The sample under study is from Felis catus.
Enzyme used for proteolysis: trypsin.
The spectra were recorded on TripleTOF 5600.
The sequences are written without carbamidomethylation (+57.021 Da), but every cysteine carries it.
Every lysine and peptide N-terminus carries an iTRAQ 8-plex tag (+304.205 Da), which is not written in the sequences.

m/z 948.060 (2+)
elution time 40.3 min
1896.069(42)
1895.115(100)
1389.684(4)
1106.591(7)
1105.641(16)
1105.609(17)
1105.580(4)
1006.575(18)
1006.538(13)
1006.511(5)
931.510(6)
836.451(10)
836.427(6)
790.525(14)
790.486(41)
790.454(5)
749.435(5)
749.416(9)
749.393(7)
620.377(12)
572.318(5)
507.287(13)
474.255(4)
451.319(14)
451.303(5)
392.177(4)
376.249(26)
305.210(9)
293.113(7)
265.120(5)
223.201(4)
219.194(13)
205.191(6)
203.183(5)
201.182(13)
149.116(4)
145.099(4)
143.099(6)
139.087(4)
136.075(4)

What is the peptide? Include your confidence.
AMLESIGVPLEK, 0.99

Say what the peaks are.
451.319 (y1+); 790.486 (y4+); 376.249 (b1+); 507.287 (b2+); 620.377 (b3+); 749.416 (b4+); 836.451 (b5+); 1006.538 (b7+); 1105.609 (b8+); 931.510 (b6-H2O+); 1895.115 (p+); 305.210 (tag ion)

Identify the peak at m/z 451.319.
The peak at m/z 451.319 is assigned to y1+, which represents the last residue (K), charge 1+.

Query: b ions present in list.
b1, b2, b3, b4, b5, b7 and b8.

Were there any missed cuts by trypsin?
Missed sites: 0.

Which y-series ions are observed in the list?
y1 and y4.